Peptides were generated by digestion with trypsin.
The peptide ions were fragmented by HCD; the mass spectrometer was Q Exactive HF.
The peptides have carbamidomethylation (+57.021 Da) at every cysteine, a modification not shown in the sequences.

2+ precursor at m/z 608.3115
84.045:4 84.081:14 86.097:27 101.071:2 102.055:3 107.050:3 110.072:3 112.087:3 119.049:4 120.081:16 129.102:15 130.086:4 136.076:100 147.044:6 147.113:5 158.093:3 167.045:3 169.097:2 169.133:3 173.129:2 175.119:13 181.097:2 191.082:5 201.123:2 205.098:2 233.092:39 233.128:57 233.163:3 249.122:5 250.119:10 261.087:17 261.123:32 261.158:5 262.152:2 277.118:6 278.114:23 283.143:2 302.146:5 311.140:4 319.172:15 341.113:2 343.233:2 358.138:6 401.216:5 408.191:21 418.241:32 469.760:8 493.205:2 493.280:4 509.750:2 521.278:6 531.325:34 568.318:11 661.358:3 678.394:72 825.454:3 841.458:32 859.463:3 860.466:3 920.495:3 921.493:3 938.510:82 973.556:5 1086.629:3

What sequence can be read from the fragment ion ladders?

In neutral form, the 2+ precursor at m/z 608.3115 has a mass of 1214.608 Da.

Starting from water plus a proton (19.018), the y series reads from the C-terminus:
y1 175.119: +156.101 = R
y2 262.152: +87.033 = S
y3 319.172: +57.020 = G
y4 418.241: +99.069 = V
y5 531.325: +113.084 = L/I
y6 678.394: +147.069 = F
y7 841.458: +163.064 = Y
y8 938.510: +97.052 = P
Final y -> MH+: 277.11 = tentatively N + Y, order unknown

Together the steps give <277.11>PYFLVGSR, with each open stretch written as its mass. L = Leu or Ile.

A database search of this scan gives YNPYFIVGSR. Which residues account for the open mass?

YN weighs 277.106, for the gap of 277.11.
Total: 1214.608 Da calculated, 1214.608 Da from the precursor.

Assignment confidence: very strong, 99%
Peak identities: immonium L/I (86.097) | immonium R-NH3 (112.087) | immonium F (120.081) | immonium Y (136.076) | y1-NH3 (158.093) | y1 (175.119) | int. PY-CO (233.128) | int. FI-CO (233.163) | a2 (250.119) | b2-NH3 (261.087) | int. PY (261.123) | int. FI (261.158) | y2 (262.152) | b2 (278.114) | int. YF-CO (283.143) | y3-NH3 (302.146) | int. YF (311.140) | y3 (319.172) | b3-NH3 (358.138) | y4-NH3 (401.216) | int. PYF (408.191) | y4 (418.241) | y8++ (469.760) | int. PYFI (521.278) | y5 (531.325) | y6 (678.394) | y7 (841.458) | y8-H2O (920.495) | y8-H2O M+1 (921.493) | y8 (938.510)